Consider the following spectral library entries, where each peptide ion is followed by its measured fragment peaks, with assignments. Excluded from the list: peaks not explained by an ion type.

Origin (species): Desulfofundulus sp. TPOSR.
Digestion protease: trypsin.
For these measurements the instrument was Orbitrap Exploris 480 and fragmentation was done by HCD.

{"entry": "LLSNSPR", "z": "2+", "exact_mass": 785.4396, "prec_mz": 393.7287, "mz": [175.12,199.18,227.18,255.15,272.17,328.18,342.18,359.20,384.72,473.25,542.27,543.26,560.28,655.35,673.37], "intensity": [1,35,9,5,3,1,3,3,1,7,3,3,100,3,23], "label": ["y1","a2","b2","y2-NH3","y2","y6-H2O²⁺","y3-NH3","y3","precursor-H2O²⁺","y4","y5-H2O","y5-NH3","y5","y6-H2O","y6"]}
Probability: 0.99